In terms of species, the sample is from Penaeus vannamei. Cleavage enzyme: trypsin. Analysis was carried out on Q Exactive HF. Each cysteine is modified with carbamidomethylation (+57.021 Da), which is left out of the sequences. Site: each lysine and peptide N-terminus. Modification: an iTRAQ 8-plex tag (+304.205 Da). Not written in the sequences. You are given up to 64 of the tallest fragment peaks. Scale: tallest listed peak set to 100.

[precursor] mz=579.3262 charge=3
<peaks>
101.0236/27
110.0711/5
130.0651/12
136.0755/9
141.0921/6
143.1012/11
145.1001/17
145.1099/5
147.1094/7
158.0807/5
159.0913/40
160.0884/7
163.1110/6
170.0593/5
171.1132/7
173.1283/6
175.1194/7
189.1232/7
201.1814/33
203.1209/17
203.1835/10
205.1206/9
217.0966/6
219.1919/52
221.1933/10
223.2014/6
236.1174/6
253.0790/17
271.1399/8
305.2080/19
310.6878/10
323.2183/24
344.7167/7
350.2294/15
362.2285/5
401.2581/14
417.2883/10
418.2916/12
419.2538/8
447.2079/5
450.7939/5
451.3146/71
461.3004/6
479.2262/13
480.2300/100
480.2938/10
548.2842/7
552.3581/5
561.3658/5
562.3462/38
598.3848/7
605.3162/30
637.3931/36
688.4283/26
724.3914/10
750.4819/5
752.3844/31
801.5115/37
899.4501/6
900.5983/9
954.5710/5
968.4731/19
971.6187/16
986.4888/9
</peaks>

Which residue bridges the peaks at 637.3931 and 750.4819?
For a gap of 113.0888, the match is leucine or isoleucine (L/I), with residue mass 113.0841.

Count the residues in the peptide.
Peptide length = 9 residues.

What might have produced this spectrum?
NEGFFSLWK
Posterior probability: 99%
Alternative assignments: none

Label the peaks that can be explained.
451.3146: y1; 637.3931: y2; 750.4819: y3; 419.2538: b1; 605.3162: b3; 752.3844: b4; 899.4501: b5; 986.4888: b6; 310.6878: y2-NH3 2+; 968.4731: b6-H2O; 724.3914: a4; 159.0913: Imm-W